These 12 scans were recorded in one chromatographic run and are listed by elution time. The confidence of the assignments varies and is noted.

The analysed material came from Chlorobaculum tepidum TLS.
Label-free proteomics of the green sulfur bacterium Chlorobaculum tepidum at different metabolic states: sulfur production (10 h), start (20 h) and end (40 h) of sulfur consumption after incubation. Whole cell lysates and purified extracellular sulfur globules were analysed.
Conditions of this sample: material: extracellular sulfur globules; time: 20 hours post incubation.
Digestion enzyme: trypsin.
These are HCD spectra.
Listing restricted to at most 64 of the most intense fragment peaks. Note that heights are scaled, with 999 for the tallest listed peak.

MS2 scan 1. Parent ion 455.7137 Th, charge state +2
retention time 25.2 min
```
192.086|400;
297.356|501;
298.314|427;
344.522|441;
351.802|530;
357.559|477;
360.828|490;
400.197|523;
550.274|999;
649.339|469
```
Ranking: {"M(ox)NVNNFR": "90%"}
Mass error: +0.2 ppm
Protein's organism: Chlorobaculum tepidum
Assigned peaks:
```
192.086|400 [unknown];
297.356|501 [unknown];
298.314|427 [unknown];
344.522|441 [unknown];
351.802|530 [unknown];
357.559|477 [unknown];
360.828|490 [unknown];
400.197|523 [unknown];
550.274|999 [y4];
649.339|469 [y5]
```

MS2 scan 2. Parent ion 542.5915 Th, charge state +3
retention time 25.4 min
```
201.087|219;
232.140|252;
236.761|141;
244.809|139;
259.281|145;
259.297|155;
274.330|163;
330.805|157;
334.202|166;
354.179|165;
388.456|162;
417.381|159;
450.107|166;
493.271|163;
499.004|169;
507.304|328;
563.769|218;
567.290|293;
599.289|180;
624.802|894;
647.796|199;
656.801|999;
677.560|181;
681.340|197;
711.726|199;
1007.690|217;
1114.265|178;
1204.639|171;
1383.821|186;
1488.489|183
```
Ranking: {"EAIDAM(ox)NDKDFKGR": "90%"}
Mass error: +0.7 ppm
Protein's organism: Chlorobaculum tepidum
Assigned peaks:
```
201.087|219 [b2];
232.140|252 [y2];
236.761|141 [unknown];
244.809|139 [unknown];
259.281|145 [unknown];
259.297|155 [unknown];
274.330|163 [unknown];
330.805|157 [unknown];
334.202|166 [unknown];
354.179|165 [unknown];
388.456|162 [unknown];
417.381|159 [unknown];
450.107|166 [unknown];
493.271|163 [unknown];
499.004|169 [unknown];
507.304|328 [y4];
563.769|218 [y9++];
567.290|293 [y10-CH4SO++];
599.289|180 [y10++];
624.802|894 [y11-CH4SO++];
647.796|199 [y11-H2O++];
656.801|999 [y11++];
677.560|181 [unknown];
681.340|197 [unknown];
711.726|199 [unknown];
1007.690|217 [unknown];
1114.265|178 [unknown];
1204.639|171 [unknown];
1383.821|186 [unknown];
1488.489|183 [unknown]
```

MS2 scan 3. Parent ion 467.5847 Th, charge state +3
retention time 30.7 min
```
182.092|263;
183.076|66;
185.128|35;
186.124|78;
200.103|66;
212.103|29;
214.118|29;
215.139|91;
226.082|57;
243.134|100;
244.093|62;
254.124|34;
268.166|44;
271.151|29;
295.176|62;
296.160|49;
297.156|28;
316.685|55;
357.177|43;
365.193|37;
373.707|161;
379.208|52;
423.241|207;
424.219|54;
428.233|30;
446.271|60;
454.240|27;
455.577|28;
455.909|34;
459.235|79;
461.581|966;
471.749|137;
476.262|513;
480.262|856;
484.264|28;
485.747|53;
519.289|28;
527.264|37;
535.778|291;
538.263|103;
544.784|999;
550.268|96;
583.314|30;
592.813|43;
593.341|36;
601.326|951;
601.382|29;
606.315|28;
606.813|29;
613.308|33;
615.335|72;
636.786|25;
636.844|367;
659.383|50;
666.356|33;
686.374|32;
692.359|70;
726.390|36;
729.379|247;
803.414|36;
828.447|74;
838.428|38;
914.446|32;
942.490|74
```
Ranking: {"QALENVNRPGFR": "99%"}
Mass error: +0.2 ppm
Protein's organism: Chlorobaculum tepidum
Assigned peaks:
```
182.092|263 [b2-H2O];
183.076|66 [b2-NH3];
185.128|35 [int AL];
186.124|78 [int NV-CO];
200.103|66 [b2];
212.103|29 [unknown];
214.118|29 [int NV];
215.139|91 [int LE-CO];
226.082|57 [int EN-H2O];
243.134|100 [int LE];
244.093|62 [int EN];
254.124|34 [unknown];
268.166|44 [unknown];
271.151|29 [int NR];
295.176|62 [b3-H2O];
296.160|49 [b3-NH3];
297.156|28 [unknown];
316.685|55 [y5++];
357.177|43 [int LEN];
365.193|37 [y6-NH3++];
373.707|161 [y6++];
379.208|52 [y3];
423.241|207 [y7++];
424.219|54 [b4-H2O];
428.233|30 [unknown];
446.271|60 [unknown];
454.240|27 [b8-H2O++];
455.577|28 [unknown];
455.909|34 [unknown];
459.235|79 [y4-NH3];
461.581|966 [precursor-H2O+++];
471.749|137 [y8-NH3++];
476.262|513 [y4];
480.262|856 [y8++];
484.264|28 [int NVNR];
485.747|53 [unknown];
519.289|28 [unknown];
527.264|37 [unknown];
535.778|291 [y9-H2O++];
538.263|103 [b5-H2O];
544.784|999 [y9++];
550.268|96 [unknown];
583.314|30 [unknown];
592.813|43 [y10-NH3++];
593.341|36 [unknown];
601.326|951 [y10++];
601.382|29 [unknown];
606.315|28 [unknown];
606.813|29 [unknown];
613.308|33 [unknown];
615.335|72 [y5-NH3];
636.786|25 [unknown];
636.844|367 [y11++];
659.383|50 [unknown];
666.356|33 [unknown];
686.374|32 [unknown];
692.359|70 [unknown];
726.390|36 [unknown];
729.379|247 [y6-NH3];
803.414|36 [unknown];
828.447|74 [y7-NH3];
838.428|38 [unknown];
914.446|32 [unknown];
942.490|74 [y8-NH3]
```

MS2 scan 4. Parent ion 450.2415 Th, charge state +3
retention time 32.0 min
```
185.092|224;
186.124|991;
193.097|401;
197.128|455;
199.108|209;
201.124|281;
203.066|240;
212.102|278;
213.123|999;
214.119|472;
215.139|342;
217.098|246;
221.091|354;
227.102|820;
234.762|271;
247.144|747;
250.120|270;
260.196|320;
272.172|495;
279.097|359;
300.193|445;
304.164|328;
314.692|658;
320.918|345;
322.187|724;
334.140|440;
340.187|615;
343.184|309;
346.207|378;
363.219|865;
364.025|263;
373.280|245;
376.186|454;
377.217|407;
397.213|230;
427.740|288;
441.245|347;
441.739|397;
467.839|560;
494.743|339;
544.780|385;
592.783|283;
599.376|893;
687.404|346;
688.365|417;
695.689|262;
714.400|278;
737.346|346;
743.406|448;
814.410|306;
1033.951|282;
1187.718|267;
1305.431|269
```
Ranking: {"GKQTGYDPEILK": "90%"}
Mass error: -0.6 ppm
Protein's organism: Chlorobaculum tepidum
Assigned peaks:
```
185.092|224 [unknown];
186.124|991 [b2];
193.097|401 [unknown];
197.128|455 [unknown];
199.108|209 [unknown];
201.124|281 [unknown];
203.066|240 [unknown];
212.102|278 [unknown];
213.123|999 [unknown];
214.119|472 [unknown];
215.139|342 [unknown];
217.098|246 [unknown];
221.091|354 [unknown];
227.102|820 [unknown];
234.762|271 [unknown];
247.144|747 [unknown];
250.120|270 [unknown];
260.196|320 [y2];
272.172|495 [unknown];
279.097|359 [unknown];
300.193|445 [y5++];
304.164|328 [unknown];
314.692|658 [unknown];
320.918|345 [unknown];
322.187|724 [unknown];
334.140|440 [unknown];
340.187|615 [unknown];
343.184|309 [unknown];
346.207|378 [unknown];
363.219|865 [unknown];
364.025|263 [unknown];
373.280|245 [y3];
376.186|454 [unknown];
377.217|407 [unknown];
397.213|230 [b4-H2O];
427.740|288 [unknown];
441.245|347 [unknown];
441.739|397 [unknown];
467.839|560 [unknown];
494.743|339 [unknown];
544.780|385 [unknown];
592.783|283 [unknown];
599.376|893 [y5];
687.404|346 [unknown];
688.365|417 [unknown];
695.689|262 [unknown];
714.400|278 [y6];
737.346|346 [unknown];
743.406|448 [unknown];
814.410|306 [unknown];
1033.951|282 [unknown];
1187.718|267 [unknown];
1305.431|269 [unknown]
```

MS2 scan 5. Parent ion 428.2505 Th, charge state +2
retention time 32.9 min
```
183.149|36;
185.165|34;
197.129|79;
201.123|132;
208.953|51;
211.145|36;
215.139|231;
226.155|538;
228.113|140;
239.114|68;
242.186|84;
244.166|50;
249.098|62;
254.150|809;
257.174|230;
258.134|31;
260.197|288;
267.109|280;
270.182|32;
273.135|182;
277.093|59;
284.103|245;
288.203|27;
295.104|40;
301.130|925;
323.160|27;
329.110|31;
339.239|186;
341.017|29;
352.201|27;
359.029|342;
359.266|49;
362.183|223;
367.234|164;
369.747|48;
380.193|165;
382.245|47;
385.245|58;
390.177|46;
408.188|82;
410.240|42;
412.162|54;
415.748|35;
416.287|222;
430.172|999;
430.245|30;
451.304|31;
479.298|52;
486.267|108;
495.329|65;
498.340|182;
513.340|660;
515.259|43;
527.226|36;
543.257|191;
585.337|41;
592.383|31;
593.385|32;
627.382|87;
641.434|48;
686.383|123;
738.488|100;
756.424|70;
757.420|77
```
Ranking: {"VEEPLIR": "90%"}
Mass error: +0.3 ppm
Protein's organism: Chlorobaculum tepidum
Assigned peaks:
```
183.149|36 [unknown];
185.165|34 [unknown];
197.129|79 [unknown];
201.123|132 [a2];
208.953|51 [unknown];
211.145|36 [unknown];
215.139|231 [unknown];
226.155|538 [unknown];
228.113|140 [unknown];
239.114|68 [unknown];
242.186|84 [unknown];
244.166|50 [unknown];
249.098|62 [unknown];
254.150|809 [unknown];
257.174|230 [unknown];
258.134|31 [unknown];
260.197|288 [unknown];
267.109|280 [unknown];
270.182|32 [unknown];
273.135|182 [unknown];
277.093|59 [unknown];
284.103|245 [unknown];
288.203|27 [y2];
295.104|40 [unknown];
301.130|925 [unknown];
323.160|27 [unknown];
329.110|31 [unknown];
339.239|186 [unknown];
341.017|29 [unknown];
352.201|27 [unknown];
359.029|342 [unknown];
359.266|49 [unknown];
362.183|223 [unknown];
367.234|164 [unknown];
369.747|48 [unknown];
380.193|165 [unknown];
382.245|47 [unknown];
385.245|58 [unknown];
390.177|46 [unknown];
408.188|82 [unknown];
410.240|42 [unknown];
412.162|54 [unknown];
415.748|35 [unknown];
416.287|222 [unknown];
430.172|999 [unknown];
430.245|30 [unknown];
451.304|31 [unknown];
479.298|52 [unknown];
486.267|108 [unknown];
495.329|65 [unknown];
498.340|182 [y4];
513.340|660 [unknown];
515.259|43 [unknown];
527.226|36 [unknown];
543.257|191 [unknown];
585.337|41 [unknown];
592.383|31 [unknown];
593.385|32 [unknown];
627.382|87 [y5];
641.434|48 [unknown];
686.383|123 [unknown];
738.488|100 [unknown];
756.424|70 [y6];
757.420|77 [unknown]
```
Looks chimeric with: YHEIPKPGVLK/3 at m/z 427.58, with 260.197 = y2 | 301.130 = b2 | 359.266 = y3 | 416.287 = y4 | 430.172 = b3 | 513.340 = y5 | 543.257 = b4 | 641.434 = y6 | 738.488 = y7

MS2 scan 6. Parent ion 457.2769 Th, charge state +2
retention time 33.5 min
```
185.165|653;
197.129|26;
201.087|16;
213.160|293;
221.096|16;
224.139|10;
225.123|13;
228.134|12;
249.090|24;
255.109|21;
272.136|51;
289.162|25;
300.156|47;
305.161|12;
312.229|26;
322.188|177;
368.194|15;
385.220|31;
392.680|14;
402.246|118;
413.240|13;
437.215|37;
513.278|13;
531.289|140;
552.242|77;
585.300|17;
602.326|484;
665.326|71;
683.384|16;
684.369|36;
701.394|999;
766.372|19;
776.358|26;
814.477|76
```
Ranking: {"VIVAELNR": "99%"}
Mass error: -0.0 ppm
Protein's organism: Chlorobaculum tepidum
Assigned peaks:
```
185.165|653 [a2];
197.129|26 [unknown];
201.087|16 [int AE];
213.160|293 [b2];
221.096|16 [unknown];
224.139|10 [unknown];
225.123|13 [unknown];
228.134|12 [int LN];
249.090|24 [unknown];
255.109|21 [unknown];
272.136|51 [y2-NH3];
289.162|25 [y2];
300.156|47 [int VAE];
305.161|12 [unknown];
312.229|26 [b3];
322.188|177 [unknown];
368.194|15 [unknown];
385.220|31 [y3-NH3];
392.680|14 [unknown];
402.246|118 [y3];
413.240|13 [int IVAE];
437.215|37 [unknown];
513.278|13 [y4-H2O];
531.289|140 [y4];
552.242|77 [unknown];
585.300|17 [y5-NH3];
602.326|484 [y5];
665.326|71 [unknown];
683.384|16 [y6-H2O];
684.369|36 [y6-NH3];
701.394|999 [y6];
766.372|19 [unknown];
776.358|26 [unknown];
814.477|76 [y7]
```

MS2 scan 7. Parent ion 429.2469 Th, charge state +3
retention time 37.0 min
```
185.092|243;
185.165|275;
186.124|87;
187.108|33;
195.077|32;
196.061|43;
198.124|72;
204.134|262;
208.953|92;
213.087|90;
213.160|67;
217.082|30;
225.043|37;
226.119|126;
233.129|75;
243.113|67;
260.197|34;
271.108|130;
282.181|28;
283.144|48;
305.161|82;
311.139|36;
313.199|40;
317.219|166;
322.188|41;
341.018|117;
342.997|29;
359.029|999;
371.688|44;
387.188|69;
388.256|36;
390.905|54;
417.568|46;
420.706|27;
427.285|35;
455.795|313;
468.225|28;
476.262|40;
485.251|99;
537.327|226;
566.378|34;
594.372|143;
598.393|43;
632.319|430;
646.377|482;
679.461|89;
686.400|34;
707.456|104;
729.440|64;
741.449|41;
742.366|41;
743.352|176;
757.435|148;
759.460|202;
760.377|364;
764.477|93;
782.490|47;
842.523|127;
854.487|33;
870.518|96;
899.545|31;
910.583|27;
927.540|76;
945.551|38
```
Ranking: {"DPYGVRPLALGK": "99%"}
Mass error: -0.1 ppm
Protein's organism: Chlorobaculum tepidum
Assigned peaks:
```
185.092|243 [a2];
185.165|275 [unknown];
186.124|87 [y2-H2O];
187.108|33 [y2-NH3];
195.077|32 [b2-H2O];
196.061|43 [unknown];
198.124|72 [unknown];
204.134|262 [y2];
208.953|92 [unknown];
213.087|90 [b2];
213.160|67 [unknown];
217.082|30 [unknown];
225.043|37 [unknown];
226.119|126 [unknown];
233.129|75 [unknown];
243.113|67 [unknown];
260.197|34 [unknown];
271.108|130 [unknown];
282.181|28 [int PLA];
283.144|48 [unknown];
305.161|82 [unknown];
311.139|36 [unknown];
313.199|40 [int GVR];
317.219|166 [y3];
322.188|41 [unknown];
341.018|117 [unknown];
342.997|29 [unknown];
359.029|999 [unknown];
371.688|44 [unknown];
387.188|69 [unknown];
388.256|36 [y4];
390.905|54 [y11+++];
417.568|46 [unknown];
420.706|27 [unknown];
427.285|35 [y8++];
455.795|313 [y9++];
468.225|28 [unknown];
476.262|40 [b9-H2O++];
485.251|99 [unknown];
537.327|226 [y10++];
566.378|34 [unknown];
594.372|143 [unknown];
598.393|43 [y6];
632.319|430 [unknown];
646.377|482 [unknown];
679.461|89 [unknown];
686.400|34 [unknown];
707.456|104 [unknown];
729.440|64 [unknown];
741.449|41 [unknown];
742.366|41 [unknown];
743.352|176 [unknown];
757.435|148 [unknown];
759.460|202 [unknown];
760.377|364 [unknown];
764.477|93 [unknown];
782.490|47 [unknown];
842.523|127 [unknown];
854.487|33 [unknown];
870.518|96 [unknown];
899.545|31 [unknown];
910.583|27 [y9];
927.540|76 [unknown];
945.551|38 [unknown]
```

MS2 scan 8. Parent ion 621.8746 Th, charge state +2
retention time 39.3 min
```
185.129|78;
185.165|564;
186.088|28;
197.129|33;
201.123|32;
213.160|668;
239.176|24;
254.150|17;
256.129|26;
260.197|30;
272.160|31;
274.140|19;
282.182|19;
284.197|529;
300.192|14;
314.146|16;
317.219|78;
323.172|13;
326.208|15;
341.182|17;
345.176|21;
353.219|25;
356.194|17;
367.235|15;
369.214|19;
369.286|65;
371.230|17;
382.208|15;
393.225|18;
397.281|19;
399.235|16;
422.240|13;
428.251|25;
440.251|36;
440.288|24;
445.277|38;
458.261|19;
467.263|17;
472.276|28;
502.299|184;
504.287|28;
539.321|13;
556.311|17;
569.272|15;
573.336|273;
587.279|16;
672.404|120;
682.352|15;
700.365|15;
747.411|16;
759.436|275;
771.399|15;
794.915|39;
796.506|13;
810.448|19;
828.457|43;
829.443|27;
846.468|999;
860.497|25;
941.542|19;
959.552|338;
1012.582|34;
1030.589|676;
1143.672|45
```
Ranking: {"VLAISSVAGQGLK": "99%"}
Mass error: +0.2 ppm
Protein's organism: Chlorobaculum tepidum
Assigned peaks:
```
185.129|78 [int LA];
185.165|564 [a2];
186.088|28 [int GQ];
197.129|33 [unknown];
201.123|32 [int IS];
213.160|668 [b2];
239.176|24 [unknown];
254.150|17 [int AIS-H2O];
256.129|26 [int SSV-H2O];
260.197|30 [y2];
272.160|31 [int AIS];
274.140|19 [int SSV];
282.182|19 [unknown];
284.197|529 [b3];
300.192|14 [y3-NH3];
314.146|16 [int AGQG];
317.219|78 [y3];
323.172|13 [unknown];
326.208|15 [unknown];
341.182|17 [unknown];
345.176|21 [int SSVA];
353.219|25 [unknown];
356.194|17 [int VAGQ];
367.235|15 [unknown];
369.214|19 [unknown];
369.286|65 [a4];
371.230|17 [unknown];
382.208|15 [unknown];
393.225|18 [unknown];
397.281|19 [b4];
399.235|16 [unknown];
422.240|13 [unknown];
428.251|25 [y4-NH3];
440.251|36 [unknown];
440.288|24 [unknown];
445.277|38 [y4];
458.261|19 [unknown];
467.263|17 [unknown];
472.276|28 [unknown];
502.299|184 [y5];
504.287|28 [unknown];
539.321|13 [unknown];
556.311|17 [y6-NH3];
569.272|15 [unknown];
573.336|273 [y6];
587.279|16 [unknown];
672.404|120 [y7];
682.352|15 [unknown];
700.365|15 [unknown];
747.411|16 [unknown];
759.436|275 [y8];
771.399|15 [unknown];
794.915|39 [unknown];
796.506|13 [unknown];
810.448|19 [unknown];
828.457|43 [y9-H2O];
829.443|27 [y9-NH3];
846.468|999 [y9];
860.497|25 [unknown];
941.542|19 [y10-H2O];
959.552|338 [y10];
1012.582|34 [y11-H2O];
1030.589|676 [y11];
1143.672|45 [y12]
```

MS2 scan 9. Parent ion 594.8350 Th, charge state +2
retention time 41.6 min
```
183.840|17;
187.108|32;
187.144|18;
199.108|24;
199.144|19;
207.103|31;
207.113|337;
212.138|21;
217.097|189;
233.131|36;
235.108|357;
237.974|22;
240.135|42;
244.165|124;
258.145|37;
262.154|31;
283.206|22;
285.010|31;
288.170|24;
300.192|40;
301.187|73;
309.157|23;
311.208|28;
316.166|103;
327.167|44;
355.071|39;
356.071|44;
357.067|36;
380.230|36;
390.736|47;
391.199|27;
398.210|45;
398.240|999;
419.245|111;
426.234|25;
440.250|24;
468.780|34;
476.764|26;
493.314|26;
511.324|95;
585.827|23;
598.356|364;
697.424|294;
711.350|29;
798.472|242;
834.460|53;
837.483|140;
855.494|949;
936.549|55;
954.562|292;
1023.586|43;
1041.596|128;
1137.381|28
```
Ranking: {"FSVGTVSLPGPK": "99%"}
Mass error: +0.4 ppm
Protein's organism: Chlorobaculum tepidum
Assigned peaks:
```
183.840|17 [unknown];
187.108|32 [int SV];
187.144|18 [unknown];
199.108|24 [unknown];
199.144|19 [unknown];
207.103|31 [unknown];
207.113|337 [a2];
212.138|21 [unknown];
217.097|189 [b2-H2O];
233.131|36 [unknown];
235.108|357 [b2];
237.974|22 [unknown];
240.135|42 [int VGT-H2O];
244.165|124 [y2];
258.145|37 [int VGT];
262.154|31 [unknown];
283.206|22 [unknown];
285.010|31 [unknown];
288.170|24 [unknown];
300.192|40 [int VSL];
301.187|73 [y3];
309.157|23 [unknown];
311.208|28 [unknown];
316.166|103 [b3-H2O];
327.167|44 [unknown];
355.071|39 [unknown];
356.071|44 [unknown];
357.067|36 [unknown];
380.230|36 [y4-H2O];
390.736|47 [y8-H2O++];
391.199|27 [b4];
398.210|45 [unknown];
398.240|999 [y4];
419.245|111 [y9-H2O++];
426.234|25 [unknown];
440.250|24 [unknown];
468.780|34 [y10-H2O++];
476.764|26 [unknown];
493.314|26 [unknown];
511.324|95 [y5];
585.827|23 [precursor-H2O++];
598.356|364 [y6];
697.424|294 [y7];
711.350|29 [unknown];
798.472|242 [y8];
834.460|53 [unknown];
837.483|140 [y9-H2O];
855.494|949 [y9];
936.549|55 [y10-H2O];
954.562|292 [y10];
1023.586|43 [y11-H2O];
1041.596|128 [y11];
1137.381|28 [unknown]
```

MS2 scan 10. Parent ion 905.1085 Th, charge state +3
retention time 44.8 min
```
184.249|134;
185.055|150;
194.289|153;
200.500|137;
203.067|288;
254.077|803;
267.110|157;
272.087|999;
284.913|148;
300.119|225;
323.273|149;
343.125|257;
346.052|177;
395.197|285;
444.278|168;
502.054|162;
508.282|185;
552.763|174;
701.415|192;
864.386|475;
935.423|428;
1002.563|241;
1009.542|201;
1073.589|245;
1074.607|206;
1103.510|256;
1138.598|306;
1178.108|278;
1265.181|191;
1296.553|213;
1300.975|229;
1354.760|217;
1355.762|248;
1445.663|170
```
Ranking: {"DSSAPDSAGVEHAAPAIAGPFTGVLTM(ox)K": "60%"}
Assigned peaks:
```
184.249|134 [unknown];
185.055|150 [b2-H2O];
194.289|153 [unknown];
200.500|137 [unknown];
203.067|288 [b2];
254.077|803 [unknown];
267.110|157 [unknown];
272.087|999 [b3-H2O];
284.913|148 [unknown];
300.119|225 [int PDS];
323.273|149 [unknown];
343.125|257 [b4-H2O];
346.052|177 [unknown];
395.197|285 [y3];
444.278|168 [unknown];
502.054|162 [unknown];
508.282|185 [y4];
552.763|174 [unknown];
701.415|192 [unknown];
864.386|475 [unknown];
935.423|428 [unknown];
1002.563|241 [y10-CH4SO];
1009.542|201 [y9];
1073.589|245 [unknown];
1074.607|206 [unknown];
1103.510|256 [unknown];
1138.598|306 [unknown];
1178.108|278 [unknown];
1265.181|191 [unknown];
1296.553|213 [unknown];
1300.975|229 [unknown];
1354.760|217 [unknown];
1355.762|248 [unknown];
1445.663|170 [unknown]
```

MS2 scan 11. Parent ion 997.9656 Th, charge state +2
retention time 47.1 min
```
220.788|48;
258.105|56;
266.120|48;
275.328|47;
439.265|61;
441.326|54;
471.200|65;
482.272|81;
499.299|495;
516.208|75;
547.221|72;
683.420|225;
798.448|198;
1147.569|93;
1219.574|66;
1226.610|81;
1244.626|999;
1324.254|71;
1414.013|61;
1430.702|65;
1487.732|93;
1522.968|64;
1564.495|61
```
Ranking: {"FDSGTGWPSFDDAIPGAVR": "90%"}
Mass error: -0.2 ppm
Protein's organism: Chlorobaculum tepidum
Assigned peaks:
```
220.788|48 [unknown];
258.105|56 [unknown];
266.120|48 [unknown];
275.328|47 [unknown];
439.265|61 [unknown];
441.326|54 [unknown];
471.200|65 [unknown];
482.272|81 [y5-NH3];
499.299|495 [y5];
516.208|75 [unknown];
547.221|72 [unknown];
683.420|225 [y7];
798.448|198 [y8];
1147.569|93 [y11];
1219.574|66 [unknown];
1226.610|81 [y12-H2O];
1244.626|999 [y12];
1324.254|71 [unknown];
1414.013|61 [unknown];
1430.702|65 [y13];
1487.732|93 [y14];
1522.968|64 [unknown];
1564.495|61 [unknown]
```

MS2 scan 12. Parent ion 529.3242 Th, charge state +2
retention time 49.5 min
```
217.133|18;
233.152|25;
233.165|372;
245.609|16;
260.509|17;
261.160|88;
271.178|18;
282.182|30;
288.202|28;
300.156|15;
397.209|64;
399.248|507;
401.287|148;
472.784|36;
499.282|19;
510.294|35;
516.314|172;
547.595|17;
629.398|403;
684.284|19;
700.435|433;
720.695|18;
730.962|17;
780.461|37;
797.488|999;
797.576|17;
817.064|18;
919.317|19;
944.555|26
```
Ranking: {"IFPAIDILR": "99%"}
Mass error: +0.6 ppm
Protein's organism: Chlorobaculum tepidum
Assigned peaks:
```
217.133|18 [unknown];
233.152|25 [unknown];
233.165|372 [a2];
245.609|16 [unknown];
260.509|17 [unknown];
261.160|88 [b2];
271.178|18 [y2-NH3];
282.182|30 [int PAI];
288.202|28 [y2];
300.156|15 [int AID];
397.209|64 [int PAID];
399.248|507 [y7++];
401.287|148 [y3];
472.784|36 [y8++];
499.282|19 [y4-NH3];
510.294|35 [int PAIDI];
516.314|172 [y4];
547.595|17 [unknown];
629.398|403 [y5];
684.284|19 [unknown];
700.435|433 [y6];
720.695|18 [unknown];
730.962|17 [unknown];
780.461|37 [y7-NH3];
797.488|999 [y7];
797.576|17 [unknown];
817.064|18 [unknown];
919.317|19 [unknown];
944.555|26 [y8]
```